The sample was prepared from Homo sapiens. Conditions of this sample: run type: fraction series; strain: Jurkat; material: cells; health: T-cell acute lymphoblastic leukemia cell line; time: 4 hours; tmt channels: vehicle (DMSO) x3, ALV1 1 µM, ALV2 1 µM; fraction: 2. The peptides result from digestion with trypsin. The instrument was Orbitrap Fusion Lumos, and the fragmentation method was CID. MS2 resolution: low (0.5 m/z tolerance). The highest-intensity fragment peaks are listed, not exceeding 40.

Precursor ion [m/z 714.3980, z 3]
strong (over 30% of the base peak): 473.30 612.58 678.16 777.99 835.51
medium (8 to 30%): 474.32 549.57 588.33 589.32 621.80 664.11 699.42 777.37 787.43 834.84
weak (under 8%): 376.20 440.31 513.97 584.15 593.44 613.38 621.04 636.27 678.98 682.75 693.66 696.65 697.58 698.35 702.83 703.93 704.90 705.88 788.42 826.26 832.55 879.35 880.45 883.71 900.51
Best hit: [TMT6plex]-HADALAAFASGLAQDPK[TMT6plex]
Confidence: 99%
Monoisotopic mass: 2140.1682 Da | Precursor mass error: +1.8 ppm | Bond coverage: 6 of 16 | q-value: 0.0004 | Observed mass: 2140.172 Da | Stretches of unproven order: H1-L5, A6-G11, A13-Q14
Labelled peaks: {"y1": 376.20, "y2": 473.30, "y2 isotope": 474.32, "b9 2+ or y9-H2O 2+": 549.57, "y3": 588.33, "y3 isotope": 589.32, "b11-H2O 2+": 612.58, "b11 2+": 621.80, "b12 2+": 678.16, "y4-H2O": 698.35, "y4-NH3": 699.42, "y12 2+": 702.83, "b14 2+": 777.37, "y5": 787.43, "y5 isotope": 788.42, "b15 2+": 834.84, "y6": 900.51}